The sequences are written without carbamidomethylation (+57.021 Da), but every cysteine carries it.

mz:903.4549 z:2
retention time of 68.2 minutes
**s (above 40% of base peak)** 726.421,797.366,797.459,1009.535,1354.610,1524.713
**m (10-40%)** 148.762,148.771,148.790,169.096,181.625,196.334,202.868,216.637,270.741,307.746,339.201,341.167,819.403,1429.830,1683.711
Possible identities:
- PALGLDDDPDAPAAQLAR, probability 0.90
Formula: C77H124N22O28
Monoisotopic mass: 1804.8955 Da
Explained intensity: 64%
Bonds covered: 7 of 17
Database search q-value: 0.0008
Source protein: ProSAAS (PCSK1N, Q9UHG2)
Species: Homo sapiens
Neutral mass: 1804.895 Da
Fragment ions: 1009.535 y10 | 797.459 y8 | 1354.610 y13 | 1524.713 y15 | 726.421 y7 | 797.366 b8 | 819.403 y16^2 | 339.201 b4 | 169.096 b2

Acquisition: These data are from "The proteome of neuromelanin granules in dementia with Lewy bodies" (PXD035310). The material is from Homo sapiens. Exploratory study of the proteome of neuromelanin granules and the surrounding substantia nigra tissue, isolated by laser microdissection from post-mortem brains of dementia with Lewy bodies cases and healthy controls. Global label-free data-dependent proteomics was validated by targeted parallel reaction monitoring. The protease here was trypsin. Spectra were acquired by HCD fragmentation; the instrument was Orbitrap Fusion Lumos.